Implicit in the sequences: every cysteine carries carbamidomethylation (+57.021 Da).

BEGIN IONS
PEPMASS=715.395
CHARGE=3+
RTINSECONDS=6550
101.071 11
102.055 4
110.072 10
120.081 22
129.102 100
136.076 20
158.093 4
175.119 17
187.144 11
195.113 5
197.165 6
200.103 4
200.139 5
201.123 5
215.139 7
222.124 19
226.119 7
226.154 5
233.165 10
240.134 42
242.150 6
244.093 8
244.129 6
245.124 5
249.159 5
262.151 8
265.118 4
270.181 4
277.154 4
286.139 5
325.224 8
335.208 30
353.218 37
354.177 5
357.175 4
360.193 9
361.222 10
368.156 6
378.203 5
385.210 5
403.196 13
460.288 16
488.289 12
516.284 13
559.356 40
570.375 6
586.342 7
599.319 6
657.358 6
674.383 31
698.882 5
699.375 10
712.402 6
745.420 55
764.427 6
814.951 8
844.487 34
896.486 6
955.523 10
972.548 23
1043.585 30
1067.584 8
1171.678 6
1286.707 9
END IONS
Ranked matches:
1) [-17.0265]-QKLYTLQDKAQVADVVVSR 99%
Mods: cyclisation to pyroglutamate on the N-terminus
Chemical formula: C95H158N26O30
Monoisotopic mass: 2143.1637 Da
Bonds covered: 16 of 18
Protein: Fatty acid synthase (FASN, P49327)
Protein's organism: Homo sapiens
Fragment annotation: 175.119 y1 | 262.151 y2 | 361.222 y3 | 460.288 y4 | 559.356 y5 | 674.383 y6 | 745.420 y7 | 844.487 y8 | 972.548 y9 | 1043.585 y10 | 1171.678 y11 | 586.342 y11^2 | 1286.707 y12 | 764.427 y14^2 | 814.951 y15^2 | 896.486 y16^2 | 240.134 b2 | 353.218 b3 | 516.284 b4 | 158.093 y1-NH3 | 245.124 y2-NH3 | 657.358 y6-NH3 | 955.523 y9-NH3 | 698.882 y13-H2O^2 | 699.375 y13-NH3^2 | 222.124 b2-H2O | 335.208 b3-H2O | 599.319 b5-H2O | 712.402 b6-H2O | 325.224 a3 | 488.289 a4 | 187.144 internal TL-CO | 200.103 internal AQ | 200.139 internal KA | 215.139 internal TL | 242.150 internal LQ | 244.093 internal QD | 244.129 internal DK | 249.159 internal LY-CO | 265.118 internal YT | 277.154 internal LY | 286.139 internal VAD | 357.175 internal LQD | 360.193 internal LYT-H2O | 378.203 internal LYT | 385.210 internal VADV | 101.071 imm. Q | 136.076 imm. Y

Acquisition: The material is from Homo sapiens. Recorded for this sample: strain: ZR-75-1; material: cultured breast cancer cells; health: breast carcinoma cell line; method: label-free LC-MS/MS, Q Exactive. Digested with trypsin. Frag. method: HCD.